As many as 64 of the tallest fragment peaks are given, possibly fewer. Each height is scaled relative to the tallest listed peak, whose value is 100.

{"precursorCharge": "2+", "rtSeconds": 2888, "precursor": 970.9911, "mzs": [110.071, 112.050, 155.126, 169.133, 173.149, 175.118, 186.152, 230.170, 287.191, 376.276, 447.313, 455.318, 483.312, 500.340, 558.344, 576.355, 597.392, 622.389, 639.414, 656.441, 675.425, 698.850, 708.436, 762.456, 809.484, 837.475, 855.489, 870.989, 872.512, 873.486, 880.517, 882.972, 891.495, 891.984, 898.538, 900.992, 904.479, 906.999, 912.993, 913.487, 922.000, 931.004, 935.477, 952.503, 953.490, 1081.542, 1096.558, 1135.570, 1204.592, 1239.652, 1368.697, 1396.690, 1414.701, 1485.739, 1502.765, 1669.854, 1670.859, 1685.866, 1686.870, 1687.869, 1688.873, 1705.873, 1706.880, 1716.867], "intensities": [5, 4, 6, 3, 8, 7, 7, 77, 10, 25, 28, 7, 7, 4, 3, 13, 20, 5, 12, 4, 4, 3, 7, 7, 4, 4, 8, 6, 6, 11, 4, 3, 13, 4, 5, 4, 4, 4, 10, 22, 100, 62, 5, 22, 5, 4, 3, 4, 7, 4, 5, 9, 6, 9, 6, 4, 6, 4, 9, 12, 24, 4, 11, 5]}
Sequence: (tmt)-GPVRS(ph)EDESVEAK(tmt), 99%
PTMs: a TMT 6/10/11-plex tag on the N-terminus, phosphorylation on S5 and a TMT 6/10/11-plex tag on K13 | Monoisotopic mass: 1939.9658 Da | Precursor error: +1.0 ppm | Intensity explained: 53% | Bond coverage: 10 of 12 | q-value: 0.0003 | Protein match: Histone-lysine N-methyltransferase 2B (KMT2B, Q9UMN6) | Residues: 840-852 | Organism: Homo sapiens
Fragment ions: 230.170 whole tag, 287.191 b1, 376.276 y1, 447.313 y2, 455.318 a3, 483.312 b3, 558.344 y3-18, 576.355 y3, 622.389 b4-17, 639.414 b4, 675.425 y4, 698.850 b11-98^2+, 708.436 b5-98, 762.456 y5, 837.475 b6-98, 873.486 y6-18, 891.495 y6, 922.000 prec-98^2+, 952.503 b7-98, 1081.542 b8-98, 1135.570 y8, 1204.592 y9-98, 1396.690 b11-98

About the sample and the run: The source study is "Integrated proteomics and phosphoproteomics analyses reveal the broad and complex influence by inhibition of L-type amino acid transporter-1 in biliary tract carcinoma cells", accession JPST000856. Biological source: Homo sapiens. Conditions of this sample: strain: HuCCT1; material: biliary tract cancer cells; extract: IMAC phosphopeptide enrichment. The peptides come from proteins digested with trypsin. For these measurements the instrument was Q Exactive.